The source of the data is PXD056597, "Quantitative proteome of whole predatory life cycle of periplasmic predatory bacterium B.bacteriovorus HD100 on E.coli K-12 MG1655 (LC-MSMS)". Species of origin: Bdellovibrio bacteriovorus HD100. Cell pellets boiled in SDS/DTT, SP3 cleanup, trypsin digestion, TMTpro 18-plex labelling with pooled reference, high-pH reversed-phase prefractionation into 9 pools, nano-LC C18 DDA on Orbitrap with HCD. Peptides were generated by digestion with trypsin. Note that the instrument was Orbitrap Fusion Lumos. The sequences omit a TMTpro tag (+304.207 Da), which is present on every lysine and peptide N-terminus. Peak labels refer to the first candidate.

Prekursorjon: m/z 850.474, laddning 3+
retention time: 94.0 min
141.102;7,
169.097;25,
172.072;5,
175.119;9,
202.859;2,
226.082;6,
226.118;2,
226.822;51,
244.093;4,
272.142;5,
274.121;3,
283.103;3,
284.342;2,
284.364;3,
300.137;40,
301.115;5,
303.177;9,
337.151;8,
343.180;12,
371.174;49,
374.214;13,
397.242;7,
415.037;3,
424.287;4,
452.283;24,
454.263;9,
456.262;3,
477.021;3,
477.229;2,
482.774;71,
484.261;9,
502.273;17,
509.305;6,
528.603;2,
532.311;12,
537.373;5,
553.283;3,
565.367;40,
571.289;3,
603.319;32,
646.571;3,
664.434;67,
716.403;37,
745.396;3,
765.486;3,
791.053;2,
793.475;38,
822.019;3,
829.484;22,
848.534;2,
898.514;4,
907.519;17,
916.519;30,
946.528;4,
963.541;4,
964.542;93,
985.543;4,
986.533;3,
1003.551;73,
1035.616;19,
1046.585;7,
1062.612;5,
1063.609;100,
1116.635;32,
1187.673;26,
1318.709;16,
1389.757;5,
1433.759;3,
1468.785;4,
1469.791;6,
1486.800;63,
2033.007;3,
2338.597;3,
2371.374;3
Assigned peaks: 175.119 is y1+, 303.177 is y2+, 374.214 is y3+, 502.273 is y4+, 603.319 is y5+, 716.403 is y6+, 829.484 is y7+, 916.519 is y8+, 1003.551 is y9+, 1116.635 is y10+, 1187.673 is y11+, 1318.709 is y12+, 1389.757 is y13+, 1486.800 is y14+, 452.283 is b1+, 565.367 is b2+, 664.434 is b3+, 793.475 is b4+, 907.519 is b5+, 964.542 is b6+, 1063.609 is b7+, 484.261 is y4-H2O+, 898.514 is y8-H2O+, 985.543 is y9-H2O+, 986.533 is y9-NH3+, 1468.785 is y14-H2O+, 946.528 is b6-H2O+, 1046.585 is b7-NH3+, 424.287 is a1+, 537.373 is a2+, 765.486 is a4+, 1035.616 is a7+, 141.102 is internal PA-CO, 169.097 is internal PA, 172.072 is internal NG, 226.082 is internal EN-H2O, 244.093 is internal EN, 274.121 is internal AMA, 283.103 is internal ENG-H2O, 300.137 is internal PAM, 301.115 is internal ENG, 371.174 is internal PAMA, 571.289 is internal PAMAIS, 1469.791 is y14-H2O+ isotope
Best match: FLVENGVPAMAISSLLTQAQR
How sure: 99%
Molecular formula: C107[13C]7H190N28[15N]2O33S
Calculated mass: 2548.4008 Da
Share of listed intensity explained: 80%
Taxon: Bdellovibrio bacteriovorus
Observed mass: 2548.400 Da